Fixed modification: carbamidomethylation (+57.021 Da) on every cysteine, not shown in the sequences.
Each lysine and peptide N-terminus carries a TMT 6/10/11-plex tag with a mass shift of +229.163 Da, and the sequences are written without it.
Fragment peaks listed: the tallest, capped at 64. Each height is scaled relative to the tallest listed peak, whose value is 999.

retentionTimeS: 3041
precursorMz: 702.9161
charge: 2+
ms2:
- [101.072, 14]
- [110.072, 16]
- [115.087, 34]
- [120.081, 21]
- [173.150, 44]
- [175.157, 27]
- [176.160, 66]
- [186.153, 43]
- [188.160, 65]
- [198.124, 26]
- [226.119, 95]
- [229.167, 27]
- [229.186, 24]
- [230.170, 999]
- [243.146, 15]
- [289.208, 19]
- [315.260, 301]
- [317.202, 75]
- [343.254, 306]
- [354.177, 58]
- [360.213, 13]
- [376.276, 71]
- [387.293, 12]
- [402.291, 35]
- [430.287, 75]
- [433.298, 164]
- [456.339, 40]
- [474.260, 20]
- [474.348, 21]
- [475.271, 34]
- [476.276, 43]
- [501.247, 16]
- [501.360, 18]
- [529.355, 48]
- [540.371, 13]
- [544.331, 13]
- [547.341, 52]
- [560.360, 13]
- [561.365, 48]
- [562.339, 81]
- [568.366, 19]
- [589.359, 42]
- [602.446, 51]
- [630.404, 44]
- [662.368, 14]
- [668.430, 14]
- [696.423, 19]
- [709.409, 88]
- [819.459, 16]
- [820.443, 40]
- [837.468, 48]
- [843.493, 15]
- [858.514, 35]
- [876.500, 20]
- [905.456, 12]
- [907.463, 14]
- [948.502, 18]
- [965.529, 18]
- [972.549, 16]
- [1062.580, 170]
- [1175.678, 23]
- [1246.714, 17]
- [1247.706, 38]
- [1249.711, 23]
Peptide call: LPQQFEGK (high)
Calculated mass: 1403.8178 Da
Precursor mass error: -0.1 ppm
Intensity explained: 65%
Fragment assignments:
| m/z | ion |
|---|---|
| 101.072 | immonium Q |
| 120.081 | immonium F |
| 230.170 | tag ion |
| 315.260 | a1 |
| 343.254 | b1 |
| 354.177 | internal PQQ |
| 376.276 | y1 |
| 433.298 | y2 |
| 474.260 | y6-H2O++ |
| 501.247 | internal PQQF |
| 540.371 | a3 |
| 544.331 | y3-H2O |
| 562.339 | y3 |
| 568.366 | b3 |
| 668.430 | a4 |
| 696.423 | b4 |
| 709.409 | y4 |
| 819.459 | y5-H2O |
| 820.443 | y5-NH3 |
| 837.468 | y5 |
| 843.493 | b5 |
| 948.502 | y6-NH3 |
| 965.529 | y6 |
| 1062.580 | y7 |

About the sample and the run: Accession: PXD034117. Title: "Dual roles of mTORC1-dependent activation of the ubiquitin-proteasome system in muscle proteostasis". Sample source (organism): Mus musculus. For digestion, trypsin was used. Spectrometer: Q Exactive HF.